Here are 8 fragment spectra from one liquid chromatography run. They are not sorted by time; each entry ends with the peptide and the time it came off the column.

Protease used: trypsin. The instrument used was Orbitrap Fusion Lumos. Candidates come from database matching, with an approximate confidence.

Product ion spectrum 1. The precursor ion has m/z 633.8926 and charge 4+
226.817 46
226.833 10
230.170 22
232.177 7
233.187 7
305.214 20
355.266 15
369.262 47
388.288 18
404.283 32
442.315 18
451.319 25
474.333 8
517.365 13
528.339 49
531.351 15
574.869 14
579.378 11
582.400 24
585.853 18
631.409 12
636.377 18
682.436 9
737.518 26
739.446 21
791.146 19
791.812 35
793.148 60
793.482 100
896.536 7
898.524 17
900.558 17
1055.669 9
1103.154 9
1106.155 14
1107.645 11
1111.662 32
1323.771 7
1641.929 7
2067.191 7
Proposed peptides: {"[TMTpro]-K[TMTpro]PLNSLTN[Deamidated]GDK[TMTpro]K[TMTpro]": 0.99}
Marked peaks:
ion	m/z
intact tag	305.214
b1++	369.262
y2++	442.315
y1	451.319
b3++	474.333
y4++	528.339
b4++	531.351
b5++	574.869
y5++	585.853
b6++	631.409
y6++	636.377
b1	737.518
b8++	739.446
y11++	898.524
y4	1055.669
Retention time: 54.6 min

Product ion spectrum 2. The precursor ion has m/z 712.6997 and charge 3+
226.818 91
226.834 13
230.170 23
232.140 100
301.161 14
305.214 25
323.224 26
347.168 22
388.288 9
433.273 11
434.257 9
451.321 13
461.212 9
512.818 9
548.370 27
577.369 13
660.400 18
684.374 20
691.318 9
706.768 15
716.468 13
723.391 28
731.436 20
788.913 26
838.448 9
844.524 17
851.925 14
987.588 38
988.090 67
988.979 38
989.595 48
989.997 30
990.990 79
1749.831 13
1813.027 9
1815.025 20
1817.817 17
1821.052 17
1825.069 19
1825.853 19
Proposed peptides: {"[TMTpro]-ETK[TMTpro]GYEEMVNN[Deamidated]GR": 0.99}
Marked peaks:
ion	m/z
y2	232.140
intact tag	305.214
y3	347.168
b1	434.257
y4	461.212
b4++	512.818
y6	691.318
b7++	723.391
b8++	788.913
b9++	838.448
y12++	851.925
Retention time: 46.6 min

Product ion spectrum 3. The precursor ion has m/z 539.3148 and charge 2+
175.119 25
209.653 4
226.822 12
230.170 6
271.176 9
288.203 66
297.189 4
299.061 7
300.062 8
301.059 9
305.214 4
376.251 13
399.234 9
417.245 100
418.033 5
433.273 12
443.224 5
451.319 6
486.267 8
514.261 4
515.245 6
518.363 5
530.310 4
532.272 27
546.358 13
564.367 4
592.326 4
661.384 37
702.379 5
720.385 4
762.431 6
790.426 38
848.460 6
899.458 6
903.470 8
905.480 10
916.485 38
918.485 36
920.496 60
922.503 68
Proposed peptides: {"[TMTpro]-AGLN[Deamidated]EIR": 0.99}
Marked peaks:
ion	m/z
y1	175.119
y2-NH3	271.176
y2	288.203
intact tag	305.214
b1	376.251
y3-H2O	399.234
y3	417.245
b2	433.273
y4-H2O	514.261
y4-NH3	515.245
a3	518.363
precursor-H2O++	530.310
y4	532.272
b3	546.358
b4	661.384
y6	702.379
a5	762.431
b5	790.426
Retention time: 45.4 min

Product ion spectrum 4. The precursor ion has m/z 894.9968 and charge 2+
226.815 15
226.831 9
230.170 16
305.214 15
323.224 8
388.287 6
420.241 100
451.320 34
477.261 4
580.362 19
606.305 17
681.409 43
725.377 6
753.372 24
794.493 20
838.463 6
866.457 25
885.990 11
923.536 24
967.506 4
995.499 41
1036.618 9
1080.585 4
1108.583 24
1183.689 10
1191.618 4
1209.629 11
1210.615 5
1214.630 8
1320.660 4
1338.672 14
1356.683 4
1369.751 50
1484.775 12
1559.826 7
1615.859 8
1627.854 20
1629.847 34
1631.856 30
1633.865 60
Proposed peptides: {"[TMTpro]-N[Deamidated]GEFIEITEK[TMTpro]": 0.99}
Marked peaks:
ion	m/z
intact tag	305.214
b1	420.241
y1	451.320
b2	477.261
y2	580.362
b3	606.305
y3	681.409
a4	725.377
b4	753.372
y4	794.493
a5	838.463
b5	866.457
precursor-H2O++	885.990
y5	923.536
a6	967.506
b6	995.499
y6	1036.618
a7	1080.585
b7	1108.583
y7	1183.689
b8-H2O	1191.618
b8	1209.629
b9-H2O	1320.660
b9	1338.672
y9	1369.751
Retention time: 71.1 min

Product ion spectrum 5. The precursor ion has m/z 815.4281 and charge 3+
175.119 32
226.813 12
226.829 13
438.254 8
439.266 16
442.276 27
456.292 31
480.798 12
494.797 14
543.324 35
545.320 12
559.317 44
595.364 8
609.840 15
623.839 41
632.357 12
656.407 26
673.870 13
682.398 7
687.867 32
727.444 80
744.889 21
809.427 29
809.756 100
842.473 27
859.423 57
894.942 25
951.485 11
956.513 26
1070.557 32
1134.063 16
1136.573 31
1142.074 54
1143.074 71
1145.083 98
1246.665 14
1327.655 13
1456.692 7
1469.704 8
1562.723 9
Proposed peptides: {"[TMTpro]-RQQASLEEQNNDALSPAIR": 0.99}
Marked peaks:
ion	m/z
y1	175.119
b5++	438.254
y4-NH3	439.266
y4	456.292
b6++	494.797
y5	543.324
b7++	559.317
b8++	623.839
y6	656.407
b9++	687.867
y7	727.444
b10++	744.889
precursor-H2O+++	809.427
precursor-NH3+++	809.756
y8	842.473
b12++	859.423
b13++	894.942
b14++	951.485
y9	956.513
y10	1070.557
b8	1246.665
y12	1327.655
y13	1456.692
Retention time: 47.8 min

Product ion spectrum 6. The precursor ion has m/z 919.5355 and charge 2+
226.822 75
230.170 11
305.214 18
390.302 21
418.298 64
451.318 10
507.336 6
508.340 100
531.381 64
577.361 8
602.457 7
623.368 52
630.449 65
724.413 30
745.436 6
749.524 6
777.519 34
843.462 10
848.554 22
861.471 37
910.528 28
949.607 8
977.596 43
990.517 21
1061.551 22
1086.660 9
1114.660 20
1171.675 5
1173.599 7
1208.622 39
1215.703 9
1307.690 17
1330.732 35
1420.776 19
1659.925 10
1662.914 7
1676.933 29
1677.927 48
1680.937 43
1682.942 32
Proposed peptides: {"[TMTpro]-ILVFAEHTN[Deamidated]GK[TMTpro]": 0.99}
Marked peaks:
ion	m/z
intact tag	305.214
a1	390.302
b1	418.298
y1	451.318
y2	508.340
b2	531.381
a3	602.457
y3	623.368
b3	630.449
y4	724.413
a4	749.524
b4	777.519
y5-H2O	843.462
b5	848.554
y5	861.471
precursor-H2O++	910.528
a6	949.607
b6	977.596
y6	990.517
y7	1061.551
a7	1086.660
b7	1114.660
y8	1208.622
b8	1215.703
y9	1307.690
b9	1330.732
y10	1420.776
Retention time: 73.6 min

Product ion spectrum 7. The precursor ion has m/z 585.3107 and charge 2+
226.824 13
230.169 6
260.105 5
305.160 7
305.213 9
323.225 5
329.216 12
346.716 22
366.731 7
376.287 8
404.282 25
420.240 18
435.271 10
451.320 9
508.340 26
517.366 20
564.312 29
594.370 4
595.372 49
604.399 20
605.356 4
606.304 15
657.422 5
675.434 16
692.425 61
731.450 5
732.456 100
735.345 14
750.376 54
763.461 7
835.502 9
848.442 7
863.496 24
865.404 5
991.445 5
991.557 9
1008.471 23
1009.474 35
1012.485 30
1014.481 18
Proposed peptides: {"[TMTpro]-N[Deamidated]ADELFR": 0.98}
Marked peaks:
ion	m/z
y2-NH3	305.160
intact tag	305.213
b1	420.240
y3	435.271
y4	564.312
b3	606.304
b4	735.345
y6	750.376
Retention time: 60.7 min

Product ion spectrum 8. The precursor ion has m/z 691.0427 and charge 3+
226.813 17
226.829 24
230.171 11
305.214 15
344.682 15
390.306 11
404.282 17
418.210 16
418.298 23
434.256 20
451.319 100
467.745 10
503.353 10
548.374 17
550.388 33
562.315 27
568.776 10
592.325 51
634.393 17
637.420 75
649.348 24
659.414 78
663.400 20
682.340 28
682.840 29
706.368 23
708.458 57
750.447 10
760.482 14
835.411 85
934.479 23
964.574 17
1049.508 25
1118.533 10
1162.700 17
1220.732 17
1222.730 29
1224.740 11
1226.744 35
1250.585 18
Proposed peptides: {"[TMTpro]-Q[Deamidated]QSGEVDSNLASVK[TMTpro]": 0.95}
Marked peaks:
ion	m/z
intact tag	305.214
b1	434.256
y1	451.319
y2	550.388
b2	562.315
y3	637.420
b3	649.348
b4	706.368
y4	708.458
b5	835.411
b6	934.479
b7	1049.508
b8-H2O	1118.533
b9	1250.585
Retention time: 54.3 min